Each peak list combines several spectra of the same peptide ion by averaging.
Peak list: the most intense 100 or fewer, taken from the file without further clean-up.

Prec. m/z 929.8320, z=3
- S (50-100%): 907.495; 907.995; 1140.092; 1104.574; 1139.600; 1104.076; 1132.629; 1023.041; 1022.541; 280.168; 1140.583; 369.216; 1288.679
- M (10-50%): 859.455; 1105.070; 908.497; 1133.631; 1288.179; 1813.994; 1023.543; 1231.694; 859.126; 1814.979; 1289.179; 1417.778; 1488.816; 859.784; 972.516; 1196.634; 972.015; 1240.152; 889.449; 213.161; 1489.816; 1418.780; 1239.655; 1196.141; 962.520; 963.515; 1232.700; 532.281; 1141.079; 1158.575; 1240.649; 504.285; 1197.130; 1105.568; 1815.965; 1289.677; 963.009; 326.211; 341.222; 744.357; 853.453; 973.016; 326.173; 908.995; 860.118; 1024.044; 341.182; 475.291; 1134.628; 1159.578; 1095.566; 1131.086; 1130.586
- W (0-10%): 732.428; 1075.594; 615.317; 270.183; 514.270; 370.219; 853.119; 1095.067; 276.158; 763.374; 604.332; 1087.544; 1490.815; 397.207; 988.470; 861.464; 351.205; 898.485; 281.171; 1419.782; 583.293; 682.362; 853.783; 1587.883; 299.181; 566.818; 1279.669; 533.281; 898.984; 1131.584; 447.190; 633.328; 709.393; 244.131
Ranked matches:
- VIPSIAYTEPEVAWVGLTEKEAKEK: 0.99
Modifications: none
Formula: C128H203N29O40
Cleavages seen: 20 of 24
Peak identities:
- 213.161: b2
- 270.183: int. VGL
- 276.158: y2
- 326.173: int. PEV
- 369.216: int. PSIA
- 370.219: int. PSIA 13C
- 397.207: int. PEVA
- 475.291: y4
- 532.281: int. PSIAY
- 533.281: int. PSIAY 13C
- 566.818: y10²⁺
- 583.293: int. PEVAW
- 604.332: y5
- 633.328: int. PSIAYT
- 682.362: int. PEVAWV
- 709.393: y12²⁺
- 732.428: y6
- 859.126: y23³⁺
- 859.455: y23³⁺ 13C
- 859.784: y23³⁺ 13C2
- 860.118: y23³⁺ 13C3
- 861.464: y7
- 898.485: y16-H2O²⁺
- 898.984: y16-H2O²⁺ 13C
- 907.495: y16²⁺
- 907.995: y16²⁺ 13C
- 908.497: y16²⁺ 13C2
- 908.995: y16²⁺ 13C3
- 962.520: y8
- 963.009: y17-H2O²⁺
- 963.515: y17-H2O²⁺ 13C
- 972.015: y17²⁺
- 972.516: y17²⁺ 13C
- 973.016: y17²⁺ 13C2
- 1022.541: y18²⁺
- 1023.041: y18²⁺ 13C
- 1023.543: y18²⁺ 13C2
- 1024.044: y18²⁺ 13C3
- 1075.594: y9
- 1095.067: y19-H2O²⁺
- 1095.566: y19-H2O²⁺ 13C
- 1104.076: y19²⁺
- 1104.574: y19²⁺ 13C
- 1105.070: y19²⁺ 13C2
- 1105.568: y19²⁺ 13C3
- 1130.586: y20-H2O²⁺
- 1131.086: y20-H2O²⁺ 13C
- 1131.584: y20-H2O²⁺ 13C2
- 1132.629: y10
- 1133.631: y10 13C
- 1134.628: y10 13C2
- 1139.600: y20²⁺
- 1140.092: y20²⁺ 13C
- 1140.583: y20²⁺ 13C2
- 1141.079: y20²⁺ 13C3
- 1196.141: y21²⁺
- 1196.634: y21²⁺ 13C
- 1197.130: y21²⁺ 13C2
- 1231.694: y11
- 1232.700: y11 13C
- 1239.655: y22²⁺
- 1240.152: y22²⁺ 13C
- 1240.649: y22²⁺ 13C2
- 1279.669: y23-NH3²⁺
- 1288.179: y23²⁺
- 1288.679: y23²⁺ 13C
- 1289.179: y23²⁺ 13C2
- 1289.677: y23²⁺ 13C3
- 1417.778: y12
- 1418.780: y12 13C
- 1419.782: y12 13C2
- 1488.816: y13
- 1489.816: y13 13C
- 1490.815: y13 13C2
- 1587.883: y14
- 1813.994: y16
- 1814.979: y16 13C
- 1815.965: y16 13C2

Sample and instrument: Taxonomy: Escherichia coli. Tandem mass spectra were obtained by HCD.